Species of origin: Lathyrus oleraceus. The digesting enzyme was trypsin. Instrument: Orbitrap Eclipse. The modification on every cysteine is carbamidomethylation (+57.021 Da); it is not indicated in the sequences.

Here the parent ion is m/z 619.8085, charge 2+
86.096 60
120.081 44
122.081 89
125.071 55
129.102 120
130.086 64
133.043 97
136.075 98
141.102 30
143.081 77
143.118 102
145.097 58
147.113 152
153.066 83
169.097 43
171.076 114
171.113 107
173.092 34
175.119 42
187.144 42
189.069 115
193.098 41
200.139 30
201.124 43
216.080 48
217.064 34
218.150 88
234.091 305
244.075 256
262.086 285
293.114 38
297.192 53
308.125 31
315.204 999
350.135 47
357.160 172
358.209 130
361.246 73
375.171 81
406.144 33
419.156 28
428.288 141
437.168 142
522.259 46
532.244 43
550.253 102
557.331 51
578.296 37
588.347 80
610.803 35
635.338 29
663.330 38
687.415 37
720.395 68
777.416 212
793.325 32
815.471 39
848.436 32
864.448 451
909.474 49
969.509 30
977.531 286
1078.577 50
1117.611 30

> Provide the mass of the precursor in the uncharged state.
It is 1237.602 Da, since (m/z − 1.00728) × 2 gives that value.

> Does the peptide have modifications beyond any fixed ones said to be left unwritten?
No, nothing to report.

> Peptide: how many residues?
Residue count: 11.

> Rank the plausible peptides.
CTLSGYEIPAK
ID confidence: almost certain, 99%

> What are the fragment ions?
147.113 [y1]; 218.150 [y2]; 315.204 [y3]; 428.288 [y4]; 557.331 [y5]; 720.395 [y6]; 777.416 [y7]; 864.448 [y8]; 977.531 [y9]; 1078.577 [y10]; 262.086 [b2]; 375.171 [b3]; 129.102 [y1-18]; 130.086 [y1-17]; 200.139 [y2-18]; 201.124 [y2-17]; 297.192 [y3-18]; 244.075 [b2-18]; 357.160 [b3-18]; 793.325 [b7-18]; 133.043 [a1]; 234.091 [a2]; 610.803 [precursor-18^2]; 141.102 [internal-PA-28]; 169.097 [internal-PA]; 293.114 [internal-YE]; 308.125 [internal-SGY]; 350.135 [internal-GYE]; 437.168 [internal-SGYE]; 86.096 [imm L/I]; 136.075 [imm Y]

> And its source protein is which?
Cytochrome P450 (KIW84_076379, A0A9D4VZ97, Pisum sativum), residues 393 to 403; number of other genes with the same peptide: 2.

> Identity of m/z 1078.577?
For m/z 1078.577, the assignment is y10: the last 10 residues (TLSGYEIPAK), charge 1+.

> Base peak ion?
m/z 315.204 = y3; the last 3 residues (PAK), charge 1+.